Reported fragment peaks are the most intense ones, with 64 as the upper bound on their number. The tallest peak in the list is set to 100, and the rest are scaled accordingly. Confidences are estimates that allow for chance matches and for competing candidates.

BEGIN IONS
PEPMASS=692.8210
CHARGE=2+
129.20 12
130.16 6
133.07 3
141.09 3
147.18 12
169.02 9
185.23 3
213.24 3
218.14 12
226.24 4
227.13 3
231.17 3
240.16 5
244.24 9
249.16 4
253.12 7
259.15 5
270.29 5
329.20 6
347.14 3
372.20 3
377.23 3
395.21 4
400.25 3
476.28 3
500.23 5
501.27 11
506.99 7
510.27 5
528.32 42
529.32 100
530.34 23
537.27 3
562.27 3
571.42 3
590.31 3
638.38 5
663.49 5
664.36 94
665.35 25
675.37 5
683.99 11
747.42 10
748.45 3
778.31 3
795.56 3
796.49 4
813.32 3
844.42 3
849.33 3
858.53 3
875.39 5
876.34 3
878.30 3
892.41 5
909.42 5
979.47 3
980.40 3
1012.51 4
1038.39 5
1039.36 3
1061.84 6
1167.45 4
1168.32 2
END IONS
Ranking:
* DQEHQSALEEAK (confidence 99%)
Modified residues: none; Molecular formula: C56H89N17O24; Backbone bonds with an ion: 9 of 11; Source protein: SPARC-related modular calcium-binding protein 2 (SMOC2, Q9H3U7); Location: 217-228; Precursor neutral mass: 1383.627 Da; Residues the ladder does not order: D1-Q2, S6-A7
Peaks accounted for:
129.20,y(1)-H2O
147.18,y(1)
218.14,y(2)
226.24,b(2)-H2O
244.24,b(2)
329.20,y(3)-H2O
347.14,y(3)
476.28,y(4)
510.27,b(4)
638.38,b(5)
683.99,p-H2O++
747.42,y(7)
748.45,y(7) 13C
778.31,b(7)-H2O
796.49,b(7)
858.53,y(8)-NH3
875.39,y(8)
876.34,y(8) 13C
892.41,b(8)-NH3
909.42,b(8)
1012.51,y(9)
1038.39,b(9)
1039.36,b(9) 13C
1167.45,b(10)
1168.32,b(10) 13C

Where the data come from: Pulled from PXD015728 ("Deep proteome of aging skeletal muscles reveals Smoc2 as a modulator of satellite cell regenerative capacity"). Sample: Homo sapiens. Proteins were subjected to digestion with trypsin. The instrument used was Orbitrap Fusion Lumos. Fragment m/z values are accurate only to about 0.5.